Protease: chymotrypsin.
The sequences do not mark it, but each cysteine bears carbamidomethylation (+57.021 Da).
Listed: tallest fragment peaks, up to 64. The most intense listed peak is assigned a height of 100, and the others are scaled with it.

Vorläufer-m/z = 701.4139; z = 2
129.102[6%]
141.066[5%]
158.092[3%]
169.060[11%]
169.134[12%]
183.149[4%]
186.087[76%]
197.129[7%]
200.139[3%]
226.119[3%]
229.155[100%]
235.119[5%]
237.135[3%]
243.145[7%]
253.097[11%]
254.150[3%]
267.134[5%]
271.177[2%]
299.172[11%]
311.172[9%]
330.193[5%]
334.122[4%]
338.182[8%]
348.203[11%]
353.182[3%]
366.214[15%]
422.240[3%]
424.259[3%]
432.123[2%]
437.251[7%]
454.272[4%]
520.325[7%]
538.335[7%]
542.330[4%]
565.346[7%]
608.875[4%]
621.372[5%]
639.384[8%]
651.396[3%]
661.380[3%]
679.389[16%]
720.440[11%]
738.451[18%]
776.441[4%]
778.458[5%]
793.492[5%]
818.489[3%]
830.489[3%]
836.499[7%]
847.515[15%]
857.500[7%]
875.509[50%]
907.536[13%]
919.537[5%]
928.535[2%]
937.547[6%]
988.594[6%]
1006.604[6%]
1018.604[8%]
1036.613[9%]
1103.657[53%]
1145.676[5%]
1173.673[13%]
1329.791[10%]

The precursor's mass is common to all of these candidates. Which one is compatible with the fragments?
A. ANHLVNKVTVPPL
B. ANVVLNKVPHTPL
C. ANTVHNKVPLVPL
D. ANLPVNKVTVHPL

Option D. Matches (b and y ions) = 4 for A, 5 for B, 4 for C and 14 for D.

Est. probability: 0.99
Peaks accounted for: 158.092 a2+, 169.060 b2-NH3+, 169.134 internal-PV-CO, 186.087 b2+, 197.129 internal-PV, 229.155 y2+, 235.119 internal-HP, 237.135 internal-VH, 243.145 internal-NK, 271.177 a3+, 299.172 b3+, 311.172 internal-PVN, 338.182 internal-TVH, 348.203 y3-H2O+, 366.214 y3+, 437.251 internal-VTVH, 454.272 y8++, 538.335 internal-PVNKV, 608.875 y11++, 639.384 internal-PVNKVT, 793.492 y7+, 818.489 b8-H2O+, 836.499 b8+, 907.536 y8+, 919.537 b9-H2O+, 937.547 b9+, 988.594 y9-H2O+, 1006.604 y9+, 1018.604 b10-H2O+, 1036.613 b10+, 1103.657 y10+, 1145.676 a11+, 1173.673 b11+